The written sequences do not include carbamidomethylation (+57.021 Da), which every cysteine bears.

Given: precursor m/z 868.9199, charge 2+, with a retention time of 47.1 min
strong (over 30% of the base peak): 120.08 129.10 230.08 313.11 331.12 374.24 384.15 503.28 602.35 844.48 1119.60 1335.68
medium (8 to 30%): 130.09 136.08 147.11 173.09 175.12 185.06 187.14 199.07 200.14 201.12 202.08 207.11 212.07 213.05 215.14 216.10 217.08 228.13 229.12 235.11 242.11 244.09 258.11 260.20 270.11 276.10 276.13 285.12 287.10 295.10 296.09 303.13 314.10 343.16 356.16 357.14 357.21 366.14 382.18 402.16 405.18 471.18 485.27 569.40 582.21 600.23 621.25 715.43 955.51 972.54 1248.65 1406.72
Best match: DNTASEFQEIVENIK [99%]
Chemical formula: C74H117N19O29; Share of listed intensity explained: 80%; Backbone bonds with an ion: 13 of 14; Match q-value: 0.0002; Organism: Coprothermobacter proteolyticus
Annotated peaks: [(120.08, "F immonium"), (129.10, "y1-H2O+"), (130.09, "y1-NH3+"), (147.11, "y1+"), (173.09, "internal TA"), (199.07, "internal SE-H2O"), (200.14, "internal NI-CO"), (201.12, "internal VE-CO"), (202.08, "a2+"), (212.07, "b2-H2O+"), (213.05, "b2-NH3+"), (216.10, "internal NT"), (217.08, "internal SE"), (228.13, "internal NI"), (229.12, "internal VE"), (230.08, "b2+"), (244.09, "internal EN"), (258.11, "internal QE"), (260.20, "y2+"), (276.13, "internal FQ"), (303.13, "a3+"), (313.11, "b3-H2O+"), (314.10, "b3-NH3+"), (331.12, "b3+"), (343.16, "internal VEN"), (357.21, "y3-NH3+"), (374.24, "y3+"), (384.15, "b4-H2O+"), (402.16, "b4+"), (405.18, "internal EFQ"), (471.18, "b5-H2O+"), (485.27, "y4-H2O+"), (503.28, "y4+"), (600.23, "b6-H2O+"), (602.35, "y5+"), (715.43, "y6+"), (844.48, "y7+"), (955.51, "y8-NH3+"), (972.54, "y8+"), (1119.60, "y9+"), (1248.65, "y10+"), (1335.68, "y11+"), (1406.72, "y12+")]

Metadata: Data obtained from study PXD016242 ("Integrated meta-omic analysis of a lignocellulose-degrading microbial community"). Recorded for this sample: organism: SEM1b microbial consortium (Ruminiclostridium thermocellum, Coprothermobacter proteolyticus, Methanothermobacter thermautotrophicus and others); material: cells from culture; medium: spruce cellulose medium; time: 13 h. Peptides were produced with trypsin as the protease. Fragmentation was carried out by HCD, with Q Exactive as the instrument.